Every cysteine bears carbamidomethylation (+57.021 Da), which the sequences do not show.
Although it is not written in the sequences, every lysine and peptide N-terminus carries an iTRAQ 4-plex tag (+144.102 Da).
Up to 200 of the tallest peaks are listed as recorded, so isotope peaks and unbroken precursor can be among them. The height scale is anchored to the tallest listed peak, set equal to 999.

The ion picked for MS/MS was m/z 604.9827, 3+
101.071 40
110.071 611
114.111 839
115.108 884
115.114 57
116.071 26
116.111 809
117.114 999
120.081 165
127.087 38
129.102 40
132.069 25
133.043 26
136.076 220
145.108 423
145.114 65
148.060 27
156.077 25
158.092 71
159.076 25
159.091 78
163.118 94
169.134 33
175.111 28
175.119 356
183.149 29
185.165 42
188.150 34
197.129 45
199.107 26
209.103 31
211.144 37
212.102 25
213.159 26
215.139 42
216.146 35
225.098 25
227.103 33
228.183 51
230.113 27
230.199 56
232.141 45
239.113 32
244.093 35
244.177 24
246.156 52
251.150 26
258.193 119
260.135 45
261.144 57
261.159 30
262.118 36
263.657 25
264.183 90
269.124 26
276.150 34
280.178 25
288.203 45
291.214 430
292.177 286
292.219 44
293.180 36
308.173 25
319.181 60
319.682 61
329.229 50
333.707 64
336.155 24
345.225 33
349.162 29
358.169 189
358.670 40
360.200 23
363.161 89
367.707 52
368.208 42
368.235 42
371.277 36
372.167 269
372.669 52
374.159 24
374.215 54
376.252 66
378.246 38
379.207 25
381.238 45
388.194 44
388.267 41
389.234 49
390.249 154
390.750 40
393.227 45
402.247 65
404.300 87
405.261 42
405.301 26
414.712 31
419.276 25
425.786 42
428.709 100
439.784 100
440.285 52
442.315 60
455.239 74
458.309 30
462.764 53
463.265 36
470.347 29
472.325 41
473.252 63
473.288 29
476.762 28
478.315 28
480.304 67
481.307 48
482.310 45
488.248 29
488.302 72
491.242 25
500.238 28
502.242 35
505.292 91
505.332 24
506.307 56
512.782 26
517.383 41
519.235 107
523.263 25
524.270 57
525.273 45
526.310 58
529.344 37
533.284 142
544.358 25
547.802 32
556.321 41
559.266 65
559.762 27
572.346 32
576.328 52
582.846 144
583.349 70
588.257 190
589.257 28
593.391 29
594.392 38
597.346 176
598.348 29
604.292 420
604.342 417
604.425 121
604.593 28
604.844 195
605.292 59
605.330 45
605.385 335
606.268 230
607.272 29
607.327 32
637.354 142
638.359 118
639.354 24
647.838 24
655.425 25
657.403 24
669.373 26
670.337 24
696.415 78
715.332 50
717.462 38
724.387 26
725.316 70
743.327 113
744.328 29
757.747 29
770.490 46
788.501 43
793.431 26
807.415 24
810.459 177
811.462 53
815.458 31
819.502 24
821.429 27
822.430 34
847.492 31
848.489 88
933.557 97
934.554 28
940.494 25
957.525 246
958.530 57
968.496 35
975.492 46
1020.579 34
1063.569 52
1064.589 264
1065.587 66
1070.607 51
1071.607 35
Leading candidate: DQMSHLFNVAHTLR
Certainty: 99%
Molecular formula: C76[13C]3H125N24[15N]O22S | Monoisotopic mass: 1811.9223 Da | Error: +2.2 ppm | Cleavages seen: 11 of 13 | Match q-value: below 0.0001 | Neutral mass: 1811.926 Da
Annotated peaks:
101.071,imm(Q)
110.071,imm(H)
114.111,reporter ion
115.108,reporter ion
115.114,reporter ion
116.111,reporter ion
117.114,reporter ion
120.081,imm(F)
145.108,whole tag
158.092,y1-17
175.119,y1
232.141,a1
260.135,b1
263.657,y4(2+)
288.203,y2
308.173,internal VAH
360.200,a2
363.161,b5-18(2+)
372.167,b5(2+)
372.669,b5(2+) M+1
388.194,b2
428.709,b6(2+)
491.242,a3
502.242,b7(2+)
519.235,b3
526.310,y4
559.266,b8(2+)
588.257,b4-18
589.257,b4-18 M+1
597.346,y5
598.348,y5 M+1
696.415,y6
715.332,a5
725.316,b5-18
743.327,b5
744.328,b5 M+1
793.431,y7-17
810.459,y7
811.462,y7 M+1
940.494,y8-17
957.525,y8
958.530,y8 M+1
1070.607,y9
1071.607,y9 M+1

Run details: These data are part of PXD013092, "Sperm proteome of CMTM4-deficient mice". Derived from Mus musculus. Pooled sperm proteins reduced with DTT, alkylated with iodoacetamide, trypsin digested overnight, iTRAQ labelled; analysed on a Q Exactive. Recorded for this sample: material: sperm; itraq mix: Cmtm4 knockout and wild type. Digest: trypsin. MS/MS acquired on Q Exactive.